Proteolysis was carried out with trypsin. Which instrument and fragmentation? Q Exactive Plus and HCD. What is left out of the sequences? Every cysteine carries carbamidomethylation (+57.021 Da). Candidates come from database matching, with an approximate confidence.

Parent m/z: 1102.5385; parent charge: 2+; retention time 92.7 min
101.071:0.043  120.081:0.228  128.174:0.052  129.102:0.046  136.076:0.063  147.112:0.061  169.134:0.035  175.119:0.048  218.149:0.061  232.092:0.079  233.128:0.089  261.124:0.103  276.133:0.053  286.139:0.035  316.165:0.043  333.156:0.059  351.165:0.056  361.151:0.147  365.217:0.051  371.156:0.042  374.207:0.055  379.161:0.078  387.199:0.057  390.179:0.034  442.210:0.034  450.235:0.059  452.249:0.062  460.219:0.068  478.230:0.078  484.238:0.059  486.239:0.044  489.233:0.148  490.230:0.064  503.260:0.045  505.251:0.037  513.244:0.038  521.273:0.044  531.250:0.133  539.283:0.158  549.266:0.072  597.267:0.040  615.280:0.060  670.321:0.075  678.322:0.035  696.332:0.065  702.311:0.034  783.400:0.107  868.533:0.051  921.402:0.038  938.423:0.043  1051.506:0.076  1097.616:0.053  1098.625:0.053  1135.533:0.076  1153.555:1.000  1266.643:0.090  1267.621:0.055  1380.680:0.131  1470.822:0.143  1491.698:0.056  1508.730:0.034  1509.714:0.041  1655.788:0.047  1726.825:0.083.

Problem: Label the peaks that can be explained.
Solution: 147.112 is y1 +K | 218.149 is y2 +A | 365.217 is y3 +F | 452.249 is y4 +S | 539.283 is y5 +S | 670.321 is y6 +M | 783.400 is y7 +L | 1153.555 is y11 | 1266.643 is y12 +I | 1380.680 is y13 +N | 1508.730 is y14 +Q | 1655.788 is y15 +F | 1726.825 is y16 +A | 232.092 is b3 +SGS | 379.161 is b4 +F | 478.230 is b5 +V | 549.266 is b6 +A | 696.332 is b7 +F | 938.423 is b9 +QN | 1051.506 is b10 +I | 129.102 is y1-H2O | 521.273 is y5-H2O | 1135.533 is y11-H2O | 1491.698 is y14-NH3 | 361.151 is b4-H2O | 460.219 is b5-H2O | 531.250 is b6-H2O | 678.322 is b7-H2O | 921.402 is b9-NH3 | 351.165 is a4 | 450.235 is a5 | 276.133 is internal-FQ | 371.156 is internal-PGSE | 484.238 is internal-PGSEL | 503.260 is internal-FQNI | 615.280 is internal-PGSELM | 101.071 is immonium Q | 120.081 is immonium F

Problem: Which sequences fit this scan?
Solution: SGSFVAFQNIPGSELMSSFAK
ID confidence: 0.99